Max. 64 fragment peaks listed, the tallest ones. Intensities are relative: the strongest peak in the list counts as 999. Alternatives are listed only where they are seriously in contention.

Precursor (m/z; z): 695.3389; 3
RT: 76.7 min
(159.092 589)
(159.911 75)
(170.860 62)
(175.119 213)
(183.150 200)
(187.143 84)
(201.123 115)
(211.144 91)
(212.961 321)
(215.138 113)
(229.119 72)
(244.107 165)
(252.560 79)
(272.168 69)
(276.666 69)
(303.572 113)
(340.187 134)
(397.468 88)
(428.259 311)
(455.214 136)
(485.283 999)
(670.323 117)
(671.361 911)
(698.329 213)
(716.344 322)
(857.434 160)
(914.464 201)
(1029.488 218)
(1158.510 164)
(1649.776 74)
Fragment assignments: 175.12 (y(1)); 428.26 (y(4)); 485.28 (y(5)); 671.36 (y(6)); 857.43 (y(7)); 914.46 (y(8)); 1029.49 (y(9)); 716.34 (b(6)); 698.33 (b(6)-H2O); 183.15 (int. LP-CO); 187.14 (int. TL-CO); 211.14 (int. LP); 215.14 (int. TL); 244.11 (int. GW); 340.19 (int. PLE); 455.21 (int. PLED); 159.09 (Imm-W)
What it could be:
1. DKEETLPLEDGWWGPGVR (99%)
Mass error: -3.0 ppm | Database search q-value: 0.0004 | Protein's organism: Bos taurus | Measured neutral mass: 2082.995 Da | Order not shown by the fragments: D1-L6, P7-E9, P15-V17

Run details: Taxon: Bos taurus. Enzymatic digestion was performed using trypsin. Instrument for these spectra: Q Exactive HF.